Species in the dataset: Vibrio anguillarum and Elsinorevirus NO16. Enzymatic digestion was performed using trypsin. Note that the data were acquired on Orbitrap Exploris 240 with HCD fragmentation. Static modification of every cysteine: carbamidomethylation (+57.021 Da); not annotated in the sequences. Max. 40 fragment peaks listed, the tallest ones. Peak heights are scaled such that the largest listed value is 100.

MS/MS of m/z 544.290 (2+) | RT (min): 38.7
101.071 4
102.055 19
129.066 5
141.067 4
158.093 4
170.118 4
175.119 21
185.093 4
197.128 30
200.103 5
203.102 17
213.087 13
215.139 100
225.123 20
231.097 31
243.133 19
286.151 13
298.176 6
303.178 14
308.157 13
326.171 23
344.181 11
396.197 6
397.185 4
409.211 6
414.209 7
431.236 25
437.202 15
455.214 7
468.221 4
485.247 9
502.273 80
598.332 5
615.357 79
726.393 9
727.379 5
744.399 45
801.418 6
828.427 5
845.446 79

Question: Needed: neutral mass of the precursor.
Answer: By the relation M = (m/z − 1.00728) × 2, M is 1086.565 Da.

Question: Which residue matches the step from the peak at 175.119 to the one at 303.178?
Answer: A difference of 128.059 is observed; it matches glutamine (Q), residue mass 128.059.

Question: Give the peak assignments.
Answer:
y1 +R 175.119
y2 +Q 303.178
y3 +Q 431.236
y4 +A 502.273
y5 +L 615.357
y6 +E 744.399
y7 +T 845.446
b2 +EL 243.133
b3 +T 344.181
y1-17 158.093
y2-17 286.151
y3-17 414.209
y4-17 485.247
y5-17 598.332
y6-18 726.393
y6-17 727.379
y7-17 828.427
b2-18 225.123
b3-18 326.171
b4-18 455.214
a1 102.055
a2 215.139
int. AQ 200.103
int. TE-28 203.102
int. TE-18 213.087
int. TE 231.097
imm Q 101.071

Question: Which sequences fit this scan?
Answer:
  ELTELAQQR (0.99)

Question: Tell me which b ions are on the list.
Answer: b2 and b3.

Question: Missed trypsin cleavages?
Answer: No missed sites.

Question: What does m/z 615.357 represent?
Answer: That peak, m/z 615.357, is y5: the last 5 residues (LAQQR), charge 1+.